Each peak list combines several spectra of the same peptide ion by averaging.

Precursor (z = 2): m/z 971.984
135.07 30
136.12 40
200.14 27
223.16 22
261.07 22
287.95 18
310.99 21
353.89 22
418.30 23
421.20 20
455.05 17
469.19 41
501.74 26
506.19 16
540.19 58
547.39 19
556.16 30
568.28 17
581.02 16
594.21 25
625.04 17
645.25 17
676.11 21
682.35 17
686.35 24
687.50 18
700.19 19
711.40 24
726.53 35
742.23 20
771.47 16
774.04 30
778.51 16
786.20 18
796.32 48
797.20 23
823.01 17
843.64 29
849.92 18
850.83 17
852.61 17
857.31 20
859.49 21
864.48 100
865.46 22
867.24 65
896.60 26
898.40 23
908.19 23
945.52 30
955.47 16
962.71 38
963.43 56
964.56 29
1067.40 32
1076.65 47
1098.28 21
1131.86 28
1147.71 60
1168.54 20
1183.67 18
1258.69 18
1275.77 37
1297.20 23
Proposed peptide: Q[Gln->pyro-Glu]ELDAQQALVSETEGTIK
Chance of being right: 0.99
PTMs: cyclisation to pyroglutamate on Q1
Molecular formula: C82H135N21O33
Monoisotopic mass: 1941.9531 Da
Cleavages seen: 8 of 17
Source protein: Multidrug resistance protein MdtA (mdtA, P76397)
Protein positions: 163-180
Order not fixed by the main ion series: Q1-D4, L9-V10, S11-T13, G15-K18
Matched peaks:
135.07 30 ?
136.12 40 ?
200.14 27 ?
223.16 22 b2-H2O
261.07 22 ?
287.95 18 ?
310.99 21 ?
353.89 22 ?
418.30 23 y4
421.20 20 ?
455.05 17 ?
469.19 41 b4
501.74 26 ?
506.19 16 ?
540.19 58 b5
547.39 19 y5
556.16 30 ?
568.28 17 ?
581.02 16 ?
594.21 25 ?
625.04 17 ?
645.25 17 ?
676.11 21 ?
682.35 17 ?
686.35 24 ?
687.50 18 ?
700.19 19 ?
711.40 24 ?
726.53 35 ?
742.23 20 ?
771.47 16 ?
774.04 30 ?
778.51 16 b7-H2O
786.20 18 ?
796.32 48 b7
797.20 23 b7 isotope
823.01 17 ?
843.64 29 ?
849.92 18 ?
850.83 17 ?
852.61 17 ?
857.31 20 ?
859.49 21 ?
864.48 100 y8
865.46 22 y8 isotope
867.24 65 b8
896.60 26 ?
898.40 23 ?
908.19 23 ?
945.52 30 ?
955.47 16 ?
962.71 38 p-H2O++
963.43 56 ?
964.56 29 ?
1067.40 32 ?
1076.65 47 y10
1098.28 21 ?
1131.86 28 ?
1147.71 60 y11
1168.54 20 ?
1183.67 18 ?
1258.69 18 y12-NH3
1275.77 37 y12
1297.20 23 ?

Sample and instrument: The sample comes from Escherichia coli. Ions fragmented via HCD. Fragments were measured at unit resolution, so match them within 0.5 m/z.